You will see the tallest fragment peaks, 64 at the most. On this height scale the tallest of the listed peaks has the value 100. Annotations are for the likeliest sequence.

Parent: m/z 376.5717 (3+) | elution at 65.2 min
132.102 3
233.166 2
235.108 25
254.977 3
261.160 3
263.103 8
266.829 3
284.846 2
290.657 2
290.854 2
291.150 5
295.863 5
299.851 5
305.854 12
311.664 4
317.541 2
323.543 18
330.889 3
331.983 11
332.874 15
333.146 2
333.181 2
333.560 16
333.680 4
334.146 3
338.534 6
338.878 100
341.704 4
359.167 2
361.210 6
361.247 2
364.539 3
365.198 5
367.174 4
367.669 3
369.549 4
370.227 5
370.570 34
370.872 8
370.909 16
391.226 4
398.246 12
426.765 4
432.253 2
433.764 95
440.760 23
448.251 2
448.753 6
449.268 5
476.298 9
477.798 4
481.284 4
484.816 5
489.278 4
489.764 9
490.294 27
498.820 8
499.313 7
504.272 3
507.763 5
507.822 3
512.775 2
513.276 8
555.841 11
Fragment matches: precursor-H2O(3+) at 370.570; b8-NH3(2+) at 490.294; b7-NH3(2+) at 440.760; y8(3+) at 333.560; b7(2+) at 449.268; b6-NH3(2+) at 391.226; y1 at 132.102
Candidate sequences:
* ERRSRLVVL (leaning, 80%)
Observed mass: 1126.693 Da

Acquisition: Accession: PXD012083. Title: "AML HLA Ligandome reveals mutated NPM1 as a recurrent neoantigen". Sample from Homo sapiens. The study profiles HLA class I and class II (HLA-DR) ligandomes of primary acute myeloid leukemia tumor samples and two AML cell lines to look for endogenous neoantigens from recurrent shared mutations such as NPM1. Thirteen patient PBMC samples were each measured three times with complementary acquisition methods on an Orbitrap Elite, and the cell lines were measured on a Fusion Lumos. Sample conditions: material: peripheral blood mononuclear cells; clinical group: acute myeloid leukemia; extract: HLA-bound peptides (immunoprecipitation). Peptides analyzed as is, no protease digest. Note that fragmentation was by CID.